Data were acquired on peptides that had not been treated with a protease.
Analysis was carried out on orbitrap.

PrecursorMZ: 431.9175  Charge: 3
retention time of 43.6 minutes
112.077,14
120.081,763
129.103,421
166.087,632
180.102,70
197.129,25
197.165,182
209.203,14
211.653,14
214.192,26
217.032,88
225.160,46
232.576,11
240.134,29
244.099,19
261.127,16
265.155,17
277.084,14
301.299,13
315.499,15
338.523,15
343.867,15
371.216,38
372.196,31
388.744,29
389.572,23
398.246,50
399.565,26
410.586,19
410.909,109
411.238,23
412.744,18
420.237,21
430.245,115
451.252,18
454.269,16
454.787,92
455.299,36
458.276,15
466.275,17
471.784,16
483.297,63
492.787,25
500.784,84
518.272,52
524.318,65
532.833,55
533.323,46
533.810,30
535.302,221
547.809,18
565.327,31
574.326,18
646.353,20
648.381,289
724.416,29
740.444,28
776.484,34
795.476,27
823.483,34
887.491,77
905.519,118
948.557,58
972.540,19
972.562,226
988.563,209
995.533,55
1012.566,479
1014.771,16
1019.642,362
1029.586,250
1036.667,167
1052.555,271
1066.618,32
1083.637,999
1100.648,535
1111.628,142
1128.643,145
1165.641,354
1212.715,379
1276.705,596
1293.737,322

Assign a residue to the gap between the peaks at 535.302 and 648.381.
The residue mass of leucine or isoleucine (L/I) is 113.084, which matches the gap of 113.079.

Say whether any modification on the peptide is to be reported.
Yes; oxidation on M3.

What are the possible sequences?
KIM(ox)EKIRNVF
Assignment confidence: 0.99

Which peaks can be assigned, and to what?
120.08 (immonium F), 166.09 (y1), 1012.57 (b8-NH3), 1165.64 (y9), 1293.74 (prec), 648.38 (y5), 1052.56 (y8), 1029.59 (b8), 535.30 (y4), 988.56 (y8-CH4SO), 1128.64 (b9), 1111.63 (b9-NH3), 905.52 (y7), 518.27 (b4), 225.16 (b2-NH3), 371.22 (b3-H2O), 776.48 (y6), 372.20 (b3-NH3), 388.74 (y6^2+), 214.19 (a2), 646.35 (b5), 410.59 (prec-CH4SO^3+), 574.33 (y9-H2O^2+), 265.16 (y2), 454.27 (b4-CH4SO), 458.28 (b7^2+)

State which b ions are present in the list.
b4, b5, b7, b8 and b9.

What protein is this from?
Schlafen family member 11 (SLFN11, Q7Z7L1), residues 611 to 620 (other genes whose proteins hold it: 1).

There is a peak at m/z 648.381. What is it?
The signal at m/z 648.381 corresponds to y5, namely the last 5 residues (IRNVF), charge 1+.

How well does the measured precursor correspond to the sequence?
That is an error of +2.5 ppm, since the calculated m/z is 431.9164.